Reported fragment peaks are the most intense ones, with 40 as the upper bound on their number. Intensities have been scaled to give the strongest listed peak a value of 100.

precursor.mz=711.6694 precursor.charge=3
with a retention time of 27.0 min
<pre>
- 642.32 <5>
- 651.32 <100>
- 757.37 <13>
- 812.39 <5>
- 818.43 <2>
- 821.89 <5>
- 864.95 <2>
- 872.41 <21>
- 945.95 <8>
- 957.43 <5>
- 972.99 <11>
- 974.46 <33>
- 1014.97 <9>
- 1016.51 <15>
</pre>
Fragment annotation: 818.43 -> y8; 651.32 -> y12^2; 757.37 -> y14^2 +PD; 821.89 -> y15^2 +E; 872.41 -> y16^2 +T; 945.95 -> y17^2 +F; 974.46 -> y18^2 +G; 642.32 -> y12-H2O^2
Match: NAGFTEPDPRDDLSGTDVAR
ID confidence: 90%
PTMs: none | Elemental formula: C88H137N27O35 | Precursor mass error: +4.4 ppm | Bonds covered: 7 of 19 | Order taken from the database: N1-A2, P7-D8, P9-D12, L13-R20

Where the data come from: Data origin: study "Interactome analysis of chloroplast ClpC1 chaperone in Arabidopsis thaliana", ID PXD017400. The sample analysed here came from Arabidopsis thaliana. Sample conditions: material: rosette leaf, StrepTactin affinity eluate. Protease used: trypsin. Instrument: Q Exactive.